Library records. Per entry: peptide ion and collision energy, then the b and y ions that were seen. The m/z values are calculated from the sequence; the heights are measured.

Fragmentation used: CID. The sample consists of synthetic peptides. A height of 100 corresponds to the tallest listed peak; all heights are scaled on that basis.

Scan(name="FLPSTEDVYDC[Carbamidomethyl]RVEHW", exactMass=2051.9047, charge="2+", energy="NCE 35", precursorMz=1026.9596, mz_array=[342.156, 726.368, 790.362, 804.841, 886.399, 889.430, 896.883, 924.915, 953.425, 1001.426, 1164.489, 1167.520, 1263.557, 1378.584, 1483.652, 1507.627, 1582.721, 1711.763, 1792.760], intensity_array=[2, 2, 1, 3, 20, 3, 100, 20, 3, 6, 10, 4, 10, 5, 1, 2, 2, 6, 3], annotation=["y_2", "y_5", "b_7", "y_12 2+", "y_6", "b_8", "y_14 2+", "b_15 2+", "y_15 2+", "y_7", "y_8", "b_10", "y_9", "y_10", "b_12", "y_11", "b_13", "b_14", "y_14"])

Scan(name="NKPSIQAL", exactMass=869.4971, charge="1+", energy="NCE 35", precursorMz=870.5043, mz_array=[427.230, 540.314, 628.366, 668.373, 739.410, 756.461], intensity_array=[3, 16, 100, 18, 34, 8], annotation=["b_4", "b_5", "y_6", "b_6", "b_7", "y_7"])

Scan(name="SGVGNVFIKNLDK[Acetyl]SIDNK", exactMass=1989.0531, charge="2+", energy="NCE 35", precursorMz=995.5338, mz_array=[376.183, 415.194, 451.758, 489.267, 514.262, 544.783, 565.322, 576.299, 622.835, 661.330, 665.372, 707.888, 738.906, 746.404, 751.404, 774.414, 788.441, 807.946, 845.462, 861.431, 865.460, 873.973, 902.509, 922.481, 923.507, 952.018, 974.515, 1016.552, 1088.558, 1129.636, 1216.653, 1244.663, 1329.737, 1414.769, 1476.806, 1501.801, 1575.874, 1614.885, 1729.912, 1843.955, 1846.007], intensity_array=[12, 3, 2, 7, 11, 1, 2, 21, 2, 5, 2, 2, 3, 100, 3, 15, 5, 3, 8, 23, 10, 13, 10, 7, 14, 4, 17, 6, 51, 17, 58, 83, 27, 20, 41, 6, 6, 11, 39, 1, 1], annotation=["y_3", "b_5", "b_9 2+", "y_4", "b_6", "y_9 2+", "b_11 2+", "y_5", "b_12 2+", "b_7", "y_11 2+", "b_13 2+", "y_12 2+", "y_6", "b_14 2+", "b_8", "y_13 2+", "b_15 2+", "y_14 2+", "y_7", "b_16 2+", "y_15 2+", "b_9", "b_17 2+", "y_16 2+", "y_17 2+", "y_8", "b_10", "y_9", "b_11", "y_10", "b_12", "y_11", "b_13", "y_12", "b_14", "y_13", "b_15", "b_16", "b_17", "y_16"])

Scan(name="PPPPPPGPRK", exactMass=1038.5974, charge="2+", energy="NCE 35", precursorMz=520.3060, mz_array=[195.113, 326.200, 374.727, 423.253, 447.253, 471.780, 554.341, 651.394, 748.446, 845.499], intensity_array=[4, 14, 15, 100, 2, 42, 2, 9, 5, 21], annotation=["b_2", "y_6 2+", "y_7 2+", "y_8 2+", "b_9 2+", "y_9 2+", "y_5", "y_6", "y_7", "y_8"])

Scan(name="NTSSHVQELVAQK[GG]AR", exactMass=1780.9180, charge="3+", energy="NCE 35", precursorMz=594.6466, mz_array=[175.119, 216.098, 244.651, 246.156, 264.114, 308.680, 313.648, 344.198, 377.678, 390.162, 393.733, 442.199, 450.275, 488.294, 498.741, 514.796, 527.221, 548.275, 583.794, 616.353, 626.289, 628.359, 647.823, 687.390, 696.889, 740.405, 754.348, 768.892, 783.921, 786.458, 804.410, 834.445, 883.390, 899.542, 996.474, 1028.585, 1095.543, 1166.580, 1294.639], intensity_array=[3, 5, 1, 22, 1, 2, 2, 25, 1, 2, 15, 20, 7, 40, 44, 5, 6, 46, 45, 56, 4, 4, 3, 100, 10, 10, 16, 25, 62, 33, 15, 8, 16, 2, 24, 1, 19, 3, 1], annotation=["y_1", "b_2", "y_3 2+", "y_2", "b_5 2+", "y_4 2+", "b_6 2+", "y_5 2+", "b_7 2+", "b_4", "y_6 2+", "b_8 2+", "y_7 2+", "y_3", "b_9 2+", "y_8 2+", "b_5", "b_10 2+", "b_11 2+", "y_4", "b_6", "y_10 2+", "b_12 2+", "y_5", "y_11 2+", "y_12 2+", "b_7", "b_13 2+", "y_13 2+", "y_6", "b_14 2+", "y_14 2+", "b_8", "y_7", "b_9", "y_8", "b_10", "b_11", "b_12"])

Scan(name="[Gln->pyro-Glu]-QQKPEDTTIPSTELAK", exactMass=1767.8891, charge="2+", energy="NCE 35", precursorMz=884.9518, mz_array=[331.234, 368.193, 465.246, 561.324, 594.288, 648.356, 701.359, 709.315, 745.409, 765.406, 810.363, 858.493, 911.411, 959.541, 1024.495, 1060.589, 1175.615, 1304.658, 1401.711, 1438.670, 1551.754, 1622.791], intensity_array=[2, 1, 1, 2, 5, 3, 3, 17, 100, 8, 4, 10, 2, 10, 28, 22, 9, 1, 34, 4, 2, 2], annotation=["y_3", "b_3", "b_4", "y_5", "b_5", "y_6", "y_13 2+", "b_6", "y_7", "y_14 2+", "b_7", "y_8", "b_8", "y_9", "b_9", "y_10", "y_11", "y_12", "y_13", "b_13", "b_14", "b_15"])

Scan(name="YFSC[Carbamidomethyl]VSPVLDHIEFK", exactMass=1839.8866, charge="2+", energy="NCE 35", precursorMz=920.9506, mz_array=[294.181, 311.139, 398.171, 423.224, 536.308, 549.303, 558.202, 592.819, 642.353, 653.300, 657.270, 673.367, 722.369, 744.302, 765.885, 774.364, 788.394, 839.419, 847.898, 901.478, 940.423, 1000.546, 1053.507, 1097.599, 1168.534, 1184.631, 1283.699, 1305.593, 1418.677, 1443.730, 1530.762, 1547.720, 1694.788], intensity_array=[5, 3, 3, 4, 5, 1, 2, 2, 2, 2, 6, 18, 11, 6, 41, 1, 15, 6, 2, 14, 3, 3, 5, 80, 5, 100, 18, 5, 11, 5, 9, 17, 5], annotation=["y_2", "b_2", "b_3", "y_3", "y_4", "y_9 2+", "b_4", "y_10 2+", "y_11 2+", "b_11 2+", "b_5", "y_5", "y_12 2+", "b_6", "y_13 2+", "b_13 2+", "y_6", "y_14 2+", "b_14 2+", "y_7", "b_8", "y_8", "b_9", "y_9", "b_10", "y_10", "y_11", "b_11", "b_12", "y_12", "y_13", "b_13", "b_14"])

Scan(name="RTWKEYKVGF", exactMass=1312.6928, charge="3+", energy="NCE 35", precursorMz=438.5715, mz_array=[129.582, 166.086, 222.621, 223.108, 258.156, 286.669, 307.171, 322.176, 351.190, 371.692, 432.722, 444.235, 450.271, 496.769, 528.779, 546.303, 572.330, 574.814, 579.303, 613.334, 701.373, 742.377, 864.436, 870.472], intensity_array=[25, 52, 2, 35, 20, 17, 5, 7, 82, 3, 69, 77, 35, 21, 8, 43, 87, 46, 5, 100, 4, 59, 2, 2], annotation=["b_2 2+", "y_1", "b_3 2+", "y_2", "b_2", "b_4 2+", "y_5 2+", "y_3", "b_5 2+", "y_6 2+", "b_6 2+", "b_3", "y_4", "b_7 2+", "y_8 2+", "b_8 2+", "b_4", "b_9 2+", "y_9 2+", "y_5", "b_5", "y_6", "b_6", "y_7"])

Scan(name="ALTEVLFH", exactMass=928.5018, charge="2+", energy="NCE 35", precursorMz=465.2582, mz_array=[156.077, 185.128, 286.176, 303.145, 373.198, 415.219, 416.229, 429.740, 514.287, 515.298, 627.371, 644.340, 745.388, 774.440], intensity_array=[2, 29, 11, 17, 49, 7, 21, 3, 12, 20, 14, 19, 100, 2], annotation=["y_1", "b_2", "b_3", "y_2", "y_6 2+", "b_4", "y_3", "y_7 2+", "b_5", "y_4", "b_6", "y_5", "y_6", "b_7"])

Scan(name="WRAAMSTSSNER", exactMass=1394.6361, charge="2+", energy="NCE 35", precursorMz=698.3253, mz_array=[304.162, 343.188, 352.171, 402.695, 414.225, 418.204, 485.262, 505.237, 527.235, 592.269, 605.286, 611.269, 616.302, 693.316, 703.334, 780.348, 804.382, 891.414, 911.389, 978.446, 982.426, 1053.463, 1092.489, 1221.532], intensity_array=[3, 20, 3, 1, 3, 3, 4, 7, 1, 12, 13, 5, 19, 2, 3, 30, 9, 10, 28, 7, 28, 100, 13, 45], annotation=["y_2", "b_2", "b_6 2+", "b_7 2+", "b_3", "y_3", "b_4", "y_4", "y_10 2+", "y_5", "y_11 2+", "b_11 2+", "b_5", "y_6", "b_6", "y_7", "b_7", "b_8", "y_8", "b_9", "y_9", "y_10", "b_10", "b_11"])

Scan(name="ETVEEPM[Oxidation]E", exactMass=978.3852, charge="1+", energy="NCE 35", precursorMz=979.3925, mz_array=[295.096, 392.149, 521.191, 588.251, 650.234, 685.304, 749.302, 832.339, 850.350], intensity_array=[2, 100, 6, 3, 7, 2, 4, 15, 1], annotation=["y_2", "y_3", "y_4", "b_5", "y_5", "b_6", "y_6", "b_7", "y_7"])